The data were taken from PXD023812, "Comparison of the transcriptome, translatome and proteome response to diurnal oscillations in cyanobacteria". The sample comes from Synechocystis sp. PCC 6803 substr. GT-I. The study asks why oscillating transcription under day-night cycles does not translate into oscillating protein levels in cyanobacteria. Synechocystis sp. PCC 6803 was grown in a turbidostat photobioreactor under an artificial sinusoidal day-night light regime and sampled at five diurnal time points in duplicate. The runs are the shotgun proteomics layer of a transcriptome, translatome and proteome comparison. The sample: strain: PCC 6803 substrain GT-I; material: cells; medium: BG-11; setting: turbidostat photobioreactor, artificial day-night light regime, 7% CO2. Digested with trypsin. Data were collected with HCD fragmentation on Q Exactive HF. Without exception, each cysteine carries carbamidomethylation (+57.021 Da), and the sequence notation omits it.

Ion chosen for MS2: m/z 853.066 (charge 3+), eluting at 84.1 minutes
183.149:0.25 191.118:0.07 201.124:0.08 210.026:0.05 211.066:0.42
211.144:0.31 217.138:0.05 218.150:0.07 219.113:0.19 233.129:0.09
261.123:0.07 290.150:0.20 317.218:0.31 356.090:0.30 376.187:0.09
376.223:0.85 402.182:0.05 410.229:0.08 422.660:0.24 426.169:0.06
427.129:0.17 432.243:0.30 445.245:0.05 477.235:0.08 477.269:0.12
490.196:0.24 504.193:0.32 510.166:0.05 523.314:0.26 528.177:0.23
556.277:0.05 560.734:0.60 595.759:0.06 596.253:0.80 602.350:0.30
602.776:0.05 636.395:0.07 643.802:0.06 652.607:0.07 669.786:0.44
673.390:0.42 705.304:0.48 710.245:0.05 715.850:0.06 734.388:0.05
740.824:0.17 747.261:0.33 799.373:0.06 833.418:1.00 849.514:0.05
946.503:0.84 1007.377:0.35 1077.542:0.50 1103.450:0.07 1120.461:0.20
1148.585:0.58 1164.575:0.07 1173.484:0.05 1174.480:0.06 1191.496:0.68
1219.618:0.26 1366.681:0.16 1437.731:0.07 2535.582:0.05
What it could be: {"CPDATSN[+0.9840]PYLAFAAMLCAGIDGIK": "65%", "something else": "35%"}
Explained peaks: [(191.118, "int(AF-CO)"), (219.113, "int(AF)"), (233.129, "int(PY-CO)"), (261.123, "int(PY)"), (290.150, "int(AFA)"), (317.218, "y(3)"), (402.182, "int(LCAG)"), (432.243, "y(4)"), (445.245, "int(PYLA)"), (602.350, "y(6)"), (673.390, "y(7)"), (747.261, "b(7)"), (833.418, "y(8)"), (946.503, "y(9)"), (1007.377, "b(9)"), (1077.542, "y(10)"), (1120.461, "b(10)"), (1148.585, "y(11)"), (1173.484, "b(11)-H2O"), (1174.480, "b(11)-NH3"), (1191.496, "b(11)"), (1219.618, "y(12)"), (1366.681, "y(13)"), (1437.731, "y(14)")]